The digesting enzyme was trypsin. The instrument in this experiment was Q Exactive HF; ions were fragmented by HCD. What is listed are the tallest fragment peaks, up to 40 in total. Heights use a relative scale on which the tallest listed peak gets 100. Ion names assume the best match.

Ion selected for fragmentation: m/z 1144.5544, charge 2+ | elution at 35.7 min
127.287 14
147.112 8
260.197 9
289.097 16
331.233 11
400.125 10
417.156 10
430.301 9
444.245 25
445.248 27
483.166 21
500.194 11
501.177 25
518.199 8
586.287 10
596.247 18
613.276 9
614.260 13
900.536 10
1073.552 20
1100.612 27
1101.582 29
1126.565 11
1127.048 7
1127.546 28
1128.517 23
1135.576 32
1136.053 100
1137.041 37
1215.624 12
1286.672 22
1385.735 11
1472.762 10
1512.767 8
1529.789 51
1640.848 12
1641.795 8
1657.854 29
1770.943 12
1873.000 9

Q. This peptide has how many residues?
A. Residues: 21.

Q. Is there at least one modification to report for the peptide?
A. Yes, it carries carbamidomethylation on C2.

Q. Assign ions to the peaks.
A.
147.11,y1 +K
260.20,y2 +L
331.23,y3 +A
430.30,y4 +V
900.54,y8
1100.61,y10 +AE
1215.62,y11 +D
1286.67,y12 +A
1385.74,y13 +V
1472.76,y14 +S
1529.79,y15 +G
1657.85,y16 +Q
1770.94,y17 +L
289.10,b2 +QC[Carbamidomethyl]
417.16,b3 +Q
518.20,b4 +T
1512.77,y15-NH3
1640.85,y16-NH3
400.13,b3-NH3
500.19,b4-H2O
501.18,b4-NH3
613.28,b5-H2O
614.26,b5-NH3
1135.58,precursor-H2O++
1136.05,precursor-NH3++

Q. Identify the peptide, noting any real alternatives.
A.
1) QC[Carbamidomethyl]QTLQGSVADAEQRGEVALK - 0.90

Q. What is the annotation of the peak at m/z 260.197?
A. Ion: y2. m/z: 260.197. Corresponds to the last 2 residues (LK), charge 1+.

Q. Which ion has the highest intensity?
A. m/z 1136.053 = precursor-NH3++; the whole peptide after loss of ammonia.

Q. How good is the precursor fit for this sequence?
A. theoretical_mz=1144.5686; error=-12.4 ppm.

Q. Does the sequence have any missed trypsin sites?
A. missed=1; after R15.